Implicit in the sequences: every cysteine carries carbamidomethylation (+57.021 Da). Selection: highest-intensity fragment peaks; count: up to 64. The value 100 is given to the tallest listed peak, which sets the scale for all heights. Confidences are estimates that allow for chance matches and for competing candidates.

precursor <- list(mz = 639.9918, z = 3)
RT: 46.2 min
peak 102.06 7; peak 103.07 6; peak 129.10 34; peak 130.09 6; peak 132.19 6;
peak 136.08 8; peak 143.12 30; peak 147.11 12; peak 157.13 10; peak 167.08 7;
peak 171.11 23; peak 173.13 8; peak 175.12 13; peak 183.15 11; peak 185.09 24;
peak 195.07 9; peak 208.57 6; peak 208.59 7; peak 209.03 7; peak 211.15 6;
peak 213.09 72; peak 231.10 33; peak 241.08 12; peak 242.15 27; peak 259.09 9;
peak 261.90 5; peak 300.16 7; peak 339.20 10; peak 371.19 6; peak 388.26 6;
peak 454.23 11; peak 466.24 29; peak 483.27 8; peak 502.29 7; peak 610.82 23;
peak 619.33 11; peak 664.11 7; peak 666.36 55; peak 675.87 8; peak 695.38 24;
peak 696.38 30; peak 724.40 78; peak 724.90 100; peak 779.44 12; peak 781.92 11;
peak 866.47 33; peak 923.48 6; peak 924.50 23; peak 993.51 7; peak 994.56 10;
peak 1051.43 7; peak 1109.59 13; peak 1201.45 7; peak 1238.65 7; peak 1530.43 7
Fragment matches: {"y1 +R": 175.12, "y3 +YQ": 466.24, "y5 +SL": 666.36, "y6 +I": 779.44, "y7 +S": 866.47, "y8 +K": 994.56, "y9 +D": 1109.59, "y10^2 +Q": 619.33, "y11^2 +L": 675.87, "y12^2 +P": 724.40, "y13^2 +D": 781.92, "b2 +EE": 259.09, "y10-17^2": 610.82, "b2-18": 241.08, "a1": 102.06, "a2": 231.10, "internal PLQ": 339.20, "internal DPLQ": 454.23, "Imm-Y": 136.08, "y12^2 13C": 724.90}
Leading candidate: EEPDPLQDKSISLYQR
Probability: 99%
Other candidates: none close
Mods: none; Theoretical neutral mass: 1916.9480 Da; Share of listed intensity explained: 51%; Cleavages seen: 12 of 15; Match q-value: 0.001; Source protein: Protein FAM210A (FAM210A, Q96ND0); Residues: 110-125; Organism: Homo sapiens; Measured neutral mass: 1916.954 Da

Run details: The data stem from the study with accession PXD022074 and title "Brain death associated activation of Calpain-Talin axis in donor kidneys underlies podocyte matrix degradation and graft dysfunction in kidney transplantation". Origin (species): Homo sapiens. Sample details: run type: fraction series; material: kidney cortex biopsy, pooled; fraction: gel slice 21. Enzymatic digestion was performed using trypsin. Instrument used: Q Exactive HF.